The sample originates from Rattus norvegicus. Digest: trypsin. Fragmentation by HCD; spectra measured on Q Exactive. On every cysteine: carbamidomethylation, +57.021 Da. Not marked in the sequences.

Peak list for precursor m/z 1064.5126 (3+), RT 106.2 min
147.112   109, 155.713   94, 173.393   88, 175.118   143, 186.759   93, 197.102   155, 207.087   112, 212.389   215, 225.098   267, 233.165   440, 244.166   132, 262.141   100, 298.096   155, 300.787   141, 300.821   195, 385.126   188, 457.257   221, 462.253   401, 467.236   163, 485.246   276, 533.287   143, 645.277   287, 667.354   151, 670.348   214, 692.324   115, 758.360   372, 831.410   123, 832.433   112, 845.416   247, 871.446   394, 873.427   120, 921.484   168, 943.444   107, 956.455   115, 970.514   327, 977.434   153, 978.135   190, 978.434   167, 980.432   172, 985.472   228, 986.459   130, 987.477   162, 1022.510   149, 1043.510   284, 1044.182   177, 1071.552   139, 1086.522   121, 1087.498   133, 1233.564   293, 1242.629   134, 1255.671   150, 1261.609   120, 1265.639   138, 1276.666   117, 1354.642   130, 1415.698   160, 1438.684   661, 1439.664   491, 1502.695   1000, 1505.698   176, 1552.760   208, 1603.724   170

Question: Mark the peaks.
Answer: y1 +K = 147.112, y2 +D = 262.141, y4 +SL = 462.253, y5 +A = 533.287, y6 +H = 670.348, y9 +PAM[+15.9949] = 985.472, y10 +T = 1086.522, y11 +F = 1233.564, y14 +PGD = 1502.695, b4 = 485.246, b5 +C = 645.277, b6 +L = 758.360, b7 +L = 871.446, b8 +V = 970.514, b9 +T = 1071.552, b11 +LA = 1255.671, b12 +C = 1415.698, b13 +H = 1552.760, b14^2 +H = 845.416, b22^2 = 1261.609, y14-64 = 1438.684, b4-18 = 467.236, a2 = 233.165, int SH-28 = 197.102, int SH-18 = 207.087, int SH = 225.098, int HC = 298.096, int SHC = 385.126

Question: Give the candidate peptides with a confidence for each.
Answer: FLSHCLLVTLACHHPGDFTPAM[+15.9949]HASLDK, 0.99

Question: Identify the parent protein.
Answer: Hemoglobin subunit alpha-1/2 (Hba1, P01946), residues 101 to 128; the same sequence is also encoded elsewhere (other genes: 4).

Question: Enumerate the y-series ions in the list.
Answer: y1, y2, y4, y5, y6, y9, y10, y11 and y14.

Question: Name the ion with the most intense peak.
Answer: mz=1502.695; ion=y14; description=the last 14 residues (PGDFTPAMHASLDK), charge 1+